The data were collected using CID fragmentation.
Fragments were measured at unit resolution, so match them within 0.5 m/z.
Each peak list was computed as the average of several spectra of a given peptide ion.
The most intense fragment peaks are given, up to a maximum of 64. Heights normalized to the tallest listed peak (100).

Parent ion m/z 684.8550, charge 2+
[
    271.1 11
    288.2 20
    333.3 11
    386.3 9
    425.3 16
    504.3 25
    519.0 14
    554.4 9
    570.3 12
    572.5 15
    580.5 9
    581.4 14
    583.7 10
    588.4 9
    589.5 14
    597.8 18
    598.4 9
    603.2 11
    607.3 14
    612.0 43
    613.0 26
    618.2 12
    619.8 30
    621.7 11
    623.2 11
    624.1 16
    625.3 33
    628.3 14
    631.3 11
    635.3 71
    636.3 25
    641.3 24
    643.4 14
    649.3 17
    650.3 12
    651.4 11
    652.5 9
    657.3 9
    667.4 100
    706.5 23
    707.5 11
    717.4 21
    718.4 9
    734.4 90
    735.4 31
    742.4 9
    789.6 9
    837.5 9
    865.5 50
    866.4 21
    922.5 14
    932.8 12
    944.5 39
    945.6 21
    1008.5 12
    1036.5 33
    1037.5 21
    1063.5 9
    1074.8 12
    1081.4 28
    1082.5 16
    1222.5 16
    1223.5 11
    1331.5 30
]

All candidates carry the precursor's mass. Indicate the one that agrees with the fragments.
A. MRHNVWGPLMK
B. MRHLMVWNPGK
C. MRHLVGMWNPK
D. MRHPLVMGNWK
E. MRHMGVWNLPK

D; MRHPLVMGNWK. Per candidate, the matched b and y ions number 7 for A, 8 for B, 7 for C, 15 for D and 9 for E.

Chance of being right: 0.99
Fragment ions: 734.4 = y6, 635.3 = y5, 865.5 = b7, 612.0 = b10^2, 944.5 = y8, 1036.5 = b9, 735.4 = y6 M+1, 619.8 = y10^2, 504.3 = y4 or b4-H2O, 636.3 = y5 M+1, 945.6 = y8 M+1, 717.4 = b6-NH3, 1037.5 = b9 M+1, 866.4 = b7 M+1, 288.2 = b2, 425.3 = b3, 1222.5 = b10, 922.5 = b8, 1008.5 = a9, 1223.5 = b10 M+1, 333.3 = y2, 271.1 = b2-NH3, 837.5 = a7, 718.4 = b6-NH3 M+1